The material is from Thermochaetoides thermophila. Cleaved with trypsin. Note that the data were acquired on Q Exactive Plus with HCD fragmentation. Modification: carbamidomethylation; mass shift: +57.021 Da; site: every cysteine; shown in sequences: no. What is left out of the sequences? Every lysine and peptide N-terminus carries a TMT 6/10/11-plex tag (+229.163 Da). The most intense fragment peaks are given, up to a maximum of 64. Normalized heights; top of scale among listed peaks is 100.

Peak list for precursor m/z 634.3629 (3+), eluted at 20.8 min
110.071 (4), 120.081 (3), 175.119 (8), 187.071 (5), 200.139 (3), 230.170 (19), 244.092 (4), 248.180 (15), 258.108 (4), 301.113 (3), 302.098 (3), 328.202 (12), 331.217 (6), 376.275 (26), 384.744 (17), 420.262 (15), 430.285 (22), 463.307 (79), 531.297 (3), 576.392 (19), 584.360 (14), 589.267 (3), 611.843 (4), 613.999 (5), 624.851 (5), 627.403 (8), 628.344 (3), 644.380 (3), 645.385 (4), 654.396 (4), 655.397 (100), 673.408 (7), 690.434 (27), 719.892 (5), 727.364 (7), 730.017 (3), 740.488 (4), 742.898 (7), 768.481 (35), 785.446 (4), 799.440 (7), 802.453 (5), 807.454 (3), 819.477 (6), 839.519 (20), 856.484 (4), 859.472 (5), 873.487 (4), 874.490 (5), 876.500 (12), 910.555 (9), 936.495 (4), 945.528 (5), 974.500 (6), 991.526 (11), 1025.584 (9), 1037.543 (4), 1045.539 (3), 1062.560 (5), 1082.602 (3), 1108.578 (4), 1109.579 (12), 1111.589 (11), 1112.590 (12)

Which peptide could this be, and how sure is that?
TVPGAIAADGENLSK - near certain, 99%

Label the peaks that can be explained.
int AD = 187.071 | cleaved tag = 230.170 | int EN = 244.092 | int AAD = 258.108 | int GEN = 301.113 | int DGE = 302.098 | b1+ = 331.217 | y1+ = 376.275 | b2+ = 430.285 | y2+ = 463.307 | y3+ = 576.392 | b4+ = 584.360 | a5+ = 627.403 | b5+ = 655.397 | y4-NH3+ = 673.408 | y4+ = 690.434 | a6+ = 740.488 | b6+ = 768.481 | y5-NH3+ = 802.453 | y5+ = 819.477 | b7+ = 839.519 | y6-NH3+ = 859.472 | y6+ = 876.500 | b8+ = 910.555 | y7-NH3+ = 974.500 | y7+ = 991.526 | b9+ = 1025.584 | y8-NH3+ = 1045.539 | y8+ = 1062.560 | b10+ = 1082.602

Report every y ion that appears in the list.
y1, y2, y3, y4, y5, y6, y7 and y8.